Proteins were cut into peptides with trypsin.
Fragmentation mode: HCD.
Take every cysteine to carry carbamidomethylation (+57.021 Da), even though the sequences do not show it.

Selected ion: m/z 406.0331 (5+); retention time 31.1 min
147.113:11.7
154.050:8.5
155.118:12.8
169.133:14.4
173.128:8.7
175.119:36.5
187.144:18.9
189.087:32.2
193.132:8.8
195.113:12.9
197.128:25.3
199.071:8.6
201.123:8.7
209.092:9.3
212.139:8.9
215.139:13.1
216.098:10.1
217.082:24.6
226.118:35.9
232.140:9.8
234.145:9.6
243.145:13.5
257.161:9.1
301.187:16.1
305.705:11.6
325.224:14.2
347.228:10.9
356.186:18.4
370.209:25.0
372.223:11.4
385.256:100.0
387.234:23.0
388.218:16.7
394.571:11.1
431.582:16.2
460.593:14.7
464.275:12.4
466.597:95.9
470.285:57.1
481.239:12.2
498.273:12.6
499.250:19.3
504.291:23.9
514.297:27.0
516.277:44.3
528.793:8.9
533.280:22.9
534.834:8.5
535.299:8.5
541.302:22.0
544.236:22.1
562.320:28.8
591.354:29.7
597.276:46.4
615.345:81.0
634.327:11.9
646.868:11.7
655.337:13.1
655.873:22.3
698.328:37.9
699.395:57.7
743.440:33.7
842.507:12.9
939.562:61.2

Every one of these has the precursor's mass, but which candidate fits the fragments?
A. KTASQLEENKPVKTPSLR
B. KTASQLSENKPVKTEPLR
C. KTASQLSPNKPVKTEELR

KTASQLSENKPVKTEPLR (B). Matching the b and y ions to the spectrum gives 7 for A, 19 for B and 8 for C.

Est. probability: 99%
Marked peaks:
y1 175.119
y3 385.256
y3(2+) 193.132
y4 514.297
y5 615.345
y6 743.440
y6(2+) 372.223
y7 842.507
y8 939.562
y8(2+) 470.285
y10(2+) 591.354
y10(3+) 394.571
y11(2+) 655.873
y12(2+) 699.395
y12(3+) 466.597
y13(3+) 504.291
b3 301.187
b4 388.218
b5 516.277
y11-H2O(2+) 646.868
b2-H2O 212.139
b4-H2O 370.209
b5-NH3 499.250
int. PV-CO 169.133
int. LS-CO 173.128
int. SE-CO 189.087
int. PV 197.128
int. SE-H2O 199.071
int. LS 201.123
int. SQ 216.098
int. SE 217.082
int. NK 243.145
int. KPV 325.224